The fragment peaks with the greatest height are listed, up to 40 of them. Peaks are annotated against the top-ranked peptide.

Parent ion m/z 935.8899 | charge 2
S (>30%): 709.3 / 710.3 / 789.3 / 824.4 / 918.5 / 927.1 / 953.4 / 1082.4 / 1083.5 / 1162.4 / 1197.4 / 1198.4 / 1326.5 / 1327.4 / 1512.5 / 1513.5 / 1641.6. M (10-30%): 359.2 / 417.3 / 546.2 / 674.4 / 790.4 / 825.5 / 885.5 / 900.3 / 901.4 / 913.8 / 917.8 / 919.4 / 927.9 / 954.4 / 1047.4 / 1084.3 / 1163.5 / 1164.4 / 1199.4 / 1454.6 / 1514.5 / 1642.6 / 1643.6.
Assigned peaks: y3 = 417.3; y4 = 546.2; y5 = 709.3; y6 = 824.4; y7 = 953.4; y8 = 1082.4; y9 = 1197.4; y10 = 1326.5; y11 = 1512.5; y12 = 1641.6; y13^2+ = 885.5; b3 = 359.2; b5 = 674.4; b6 = 789.3; b8 = 1047.4; b9 = 1162.4; b11 = 1454.6; b7-H2O = 900.3; precursor-H2O^2+ = 927.1; y5 iso1 = 710.3; b6 iso1 = 790.4; y6 iso1 = 825.5; y7 iso1 = 954.4; y8 iso1 = 1083.5; b9 iso1 = 1163.5; y9 iso1 = 1198.4; y10 iso1 = 1327.4; y11 iso1 = 1513.5; y12 iso1 = 1642.6
Top candidate: TKEWEDEEDYENQR - firm
Mods: none
Formula: C78H111N21O33
Monoisotopic mass: 1869.7653 Da
Precursor mass error: -0.0 ppm

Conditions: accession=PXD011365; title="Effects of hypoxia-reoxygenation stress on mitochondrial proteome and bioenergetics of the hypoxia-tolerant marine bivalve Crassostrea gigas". Sampled organism(s): Magallana gigas. Recorded for this sample: material: gill mitochondria; extract: phosphoprotein-enriched mitochondrial proteins. The digest was prepared with trypsin. Low-resolution MS/MS; allow 0.5 m/z on fragment masses.